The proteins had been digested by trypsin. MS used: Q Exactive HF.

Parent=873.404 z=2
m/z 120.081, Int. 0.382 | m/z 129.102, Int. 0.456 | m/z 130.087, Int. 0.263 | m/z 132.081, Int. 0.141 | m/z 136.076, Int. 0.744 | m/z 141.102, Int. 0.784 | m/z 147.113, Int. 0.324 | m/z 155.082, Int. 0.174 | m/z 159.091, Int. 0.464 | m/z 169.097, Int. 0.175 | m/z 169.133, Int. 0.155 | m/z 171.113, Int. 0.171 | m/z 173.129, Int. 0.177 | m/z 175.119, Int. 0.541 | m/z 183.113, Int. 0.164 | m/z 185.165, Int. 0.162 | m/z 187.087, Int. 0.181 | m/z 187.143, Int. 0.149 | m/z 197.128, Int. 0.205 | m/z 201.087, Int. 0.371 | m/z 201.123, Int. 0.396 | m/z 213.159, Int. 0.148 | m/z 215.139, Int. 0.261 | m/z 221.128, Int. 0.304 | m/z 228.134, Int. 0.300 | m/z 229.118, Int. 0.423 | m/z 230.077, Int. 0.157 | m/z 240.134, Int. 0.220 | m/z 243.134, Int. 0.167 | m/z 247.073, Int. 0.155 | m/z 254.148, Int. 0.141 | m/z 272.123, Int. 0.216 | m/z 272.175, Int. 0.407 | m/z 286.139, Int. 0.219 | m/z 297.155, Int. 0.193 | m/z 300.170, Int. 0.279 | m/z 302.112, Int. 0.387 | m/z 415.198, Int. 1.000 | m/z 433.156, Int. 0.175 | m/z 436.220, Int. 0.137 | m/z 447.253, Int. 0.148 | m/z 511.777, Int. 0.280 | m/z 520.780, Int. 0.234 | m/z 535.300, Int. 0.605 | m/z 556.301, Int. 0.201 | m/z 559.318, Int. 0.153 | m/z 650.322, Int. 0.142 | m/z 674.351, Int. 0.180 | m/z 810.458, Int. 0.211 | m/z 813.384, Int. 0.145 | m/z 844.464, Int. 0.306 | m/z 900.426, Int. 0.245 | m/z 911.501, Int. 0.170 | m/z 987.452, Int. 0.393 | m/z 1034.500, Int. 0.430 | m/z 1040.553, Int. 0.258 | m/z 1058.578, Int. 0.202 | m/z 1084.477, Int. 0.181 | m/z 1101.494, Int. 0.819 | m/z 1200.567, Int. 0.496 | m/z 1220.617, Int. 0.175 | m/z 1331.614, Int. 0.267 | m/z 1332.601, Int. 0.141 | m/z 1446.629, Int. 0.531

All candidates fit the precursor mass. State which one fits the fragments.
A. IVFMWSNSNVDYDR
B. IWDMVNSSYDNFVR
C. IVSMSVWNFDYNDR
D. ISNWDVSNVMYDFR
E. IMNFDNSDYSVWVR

Select B (IWDMVNSSYDNFVR).

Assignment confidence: 99%
Annotation: 415.198 is b3; 1101.494 is y9; 136.076 is imm(Y); 535.300 is y4; 175.119 is y1; 1446.629 is y12; 1200.567 is y10; 159.091 is imm(W); 272.175 is a2; 987.452 is y8; 302.112 is int. WD; 120.081 is imm(F); 300.170 is b2; 1331.614 is y11; 900.426 is y7; 1084.477 is y9-NH3; 433.156 is int. WDM; 230.077 is int. DN; 247.073 is int. DM; 813.384 is y6; 650.322 is y5